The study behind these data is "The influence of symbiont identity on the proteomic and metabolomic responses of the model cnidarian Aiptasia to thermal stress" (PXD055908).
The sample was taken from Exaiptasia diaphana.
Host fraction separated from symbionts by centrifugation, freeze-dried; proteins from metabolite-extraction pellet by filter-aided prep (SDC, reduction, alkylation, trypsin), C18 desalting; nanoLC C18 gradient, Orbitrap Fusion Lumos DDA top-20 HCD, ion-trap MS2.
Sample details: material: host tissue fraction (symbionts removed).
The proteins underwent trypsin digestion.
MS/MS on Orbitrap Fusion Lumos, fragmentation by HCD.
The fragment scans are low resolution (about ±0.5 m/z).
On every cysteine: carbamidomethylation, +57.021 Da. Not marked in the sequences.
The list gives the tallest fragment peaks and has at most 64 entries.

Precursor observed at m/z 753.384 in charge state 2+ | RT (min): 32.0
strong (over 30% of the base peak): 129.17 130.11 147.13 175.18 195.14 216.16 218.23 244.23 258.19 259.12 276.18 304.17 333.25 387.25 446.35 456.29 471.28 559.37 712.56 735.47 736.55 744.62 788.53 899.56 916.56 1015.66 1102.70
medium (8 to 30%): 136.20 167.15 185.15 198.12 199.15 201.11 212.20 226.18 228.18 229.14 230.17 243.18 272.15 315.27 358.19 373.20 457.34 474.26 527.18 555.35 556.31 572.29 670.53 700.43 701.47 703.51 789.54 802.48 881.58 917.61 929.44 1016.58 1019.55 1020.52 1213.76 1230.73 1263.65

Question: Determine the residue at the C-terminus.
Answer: Lysine [K].

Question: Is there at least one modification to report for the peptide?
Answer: Yes, it bears oxidation on M2.

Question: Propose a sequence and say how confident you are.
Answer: QM(ox)QSVQTQLLDAK 99%

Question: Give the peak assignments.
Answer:
m/z 129.17: y1-H2O
m/z 147.13: y1
m/z 201.11: y2-NH3
m/z 218.23: y2
m/z 258.19: b2-H2O
m/z 259.12: b2-NH3
m/z 276.18: b2
m/z 315.27: y3-H2O
m/z 333.25: y3
m/z 387.25: b3-NH3
m/z 446.35: y4
m/z 474.26: b4-NH3
m/z 559.37: y5
m/z 572.29: b5-H2O
m/z 670.53: y6-NH3
m/z 700.43: b6-H2O
m/z 744.62: prec-H2O²⁺
m/z 788.53: y7
m/z 789.54: y7+i
m/z 802.48: b7-NH3
m/z 916.56: y8
m/z 917.61: y8+i
m/z 929.44: b8-H2O
m/z 1015.66: y9
m/z 1016.58: y9+i
m/z 1102.70: y10
m/z 1213.76: y11-NH3
m/z 1230.73: y11

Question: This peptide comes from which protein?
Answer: Uncharacterized protein (A0A913XA20), residues 1361 to 1373.